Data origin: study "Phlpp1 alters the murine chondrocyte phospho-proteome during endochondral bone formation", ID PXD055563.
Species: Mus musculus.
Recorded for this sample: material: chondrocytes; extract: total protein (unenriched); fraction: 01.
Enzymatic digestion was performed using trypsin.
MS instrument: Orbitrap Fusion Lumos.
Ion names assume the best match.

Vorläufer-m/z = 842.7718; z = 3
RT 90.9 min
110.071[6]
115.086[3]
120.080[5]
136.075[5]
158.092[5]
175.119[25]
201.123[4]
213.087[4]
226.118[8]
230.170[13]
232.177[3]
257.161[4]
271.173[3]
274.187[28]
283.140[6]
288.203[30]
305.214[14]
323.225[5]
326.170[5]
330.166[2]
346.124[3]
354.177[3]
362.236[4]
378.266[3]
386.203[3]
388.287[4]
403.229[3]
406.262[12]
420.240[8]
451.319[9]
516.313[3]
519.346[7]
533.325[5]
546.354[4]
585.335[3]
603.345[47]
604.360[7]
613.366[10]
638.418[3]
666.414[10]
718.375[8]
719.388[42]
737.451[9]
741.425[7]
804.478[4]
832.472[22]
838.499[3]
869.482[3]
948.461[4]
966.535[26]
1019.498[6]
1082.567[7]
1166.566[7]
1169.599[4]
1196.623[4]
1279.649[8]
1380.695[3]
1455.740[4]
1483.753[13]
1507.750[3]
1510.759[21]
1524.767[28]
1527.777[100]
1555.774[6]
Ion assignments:
y_1 +R 175.119
y_2 +L 288.203
y_3 +D 403.229
y_4 +I 516.313
y_5 +P 613.366
y_7 +GA 741.425
y_8 +Q 869.482
y_9 +P 966.535
y_11 +TE 1196.623
b_1 +(+304.21)-D 420.240
b_2 +L 533.325
b_3 +A 604.360
b_4 +D 719.388
b_5 +L 832.472
y_1-17 158.092
y_2-17 271.173
y_3-17 386.203
a_5 804.478
internal-PAG 226.118
internal-PQG 283.140
internal-DLP 326.170
internal-PQGA 354.177
intact tag 305.214
Best match: (+304.21)-DLADLPAGGSETEPQGAPIDLR (secure)
Modifications: a TMTpro tag on the N-terminus | Chemical formula: C102[13C]7H177N27[15N]2O39 | Monoisotopic mass: 2525.2934 Da | Mass error: +0.1 ppm | Explained intensity: 36% | Bonds covered: 14 of 21 | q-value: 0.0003 | Observed mass: 2525.294 Da
Likely co-fragmented peptide: (+304.21)-TLFATEDSLEVR, charge 2, m/z 842.96; its peaks: y_2 274.187, b_2 519.346, y_5 603.345, b_3 666.414, y_6 718.375, b_4 737.451, b_5 838.499, y_8 948.461, y_9 1019.498, b_7 1082.567, y_10 1166.566, b_8 1169.599, y_11 1279.649